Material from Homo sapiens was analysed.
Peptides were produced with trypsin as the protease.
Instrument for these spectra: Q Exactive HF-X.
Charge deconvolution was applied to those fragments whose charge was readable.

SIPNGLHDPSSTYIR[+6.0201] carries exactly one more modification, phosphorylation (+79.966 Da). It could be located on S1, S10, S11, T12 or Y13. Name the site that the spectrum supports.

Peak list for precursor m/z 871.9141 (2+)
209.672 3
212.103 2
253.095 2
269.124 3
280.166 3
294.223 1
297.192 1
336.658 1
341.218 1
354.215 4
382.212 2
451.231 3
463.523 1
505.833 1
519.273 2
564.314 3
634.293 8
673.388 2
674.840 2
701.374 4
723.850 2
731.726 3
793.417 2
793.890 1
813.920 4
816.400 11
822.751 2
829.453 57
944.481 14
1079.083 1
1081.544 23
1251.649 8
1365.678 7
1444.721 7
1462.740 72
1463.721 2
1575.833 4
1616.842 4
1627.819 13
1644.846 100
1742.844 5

On the basis of y7 at 829.453, y9 at 1081.544 and y13 at 1462.740, the site that fits is S1, not S10. Judged by y7 at 829.453, y9 at 1081.544 and y13 at 1462.740, the fit is to S1 and not to S11. Ion evidence (y7 at 829.453, y9 at 1081.544 and y13 at 1462.740) fits S1, not T12. S1 carries the modification: S[+79.9663]IPNGLHDPSSTYIR[+6.0201].

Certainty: 99%
Fragment ions: {"294.22": "y2 +IR[+6.0201]", "829.45": "y7", "944.48": "y8 +D", "1081.54": "y9 +H", "1251.65": "y11 +GL", "1365.68": "y12 +N", "1462.74": "y13 +P", "1575.83": "y14 +I", "674.84": "y12-17^2+", "1444.72": "y13-18", "280.17": "b3-98", "451.23": "b5-98", "564.31": "b6-98", "701.37": "b7-98", "816.40": "b8-98", "253.10": "a2", "212.10": "int. PN", "269.12": "int. PNG", "382.21": "int. IPNG", "634.29": "int. PNGLHD"}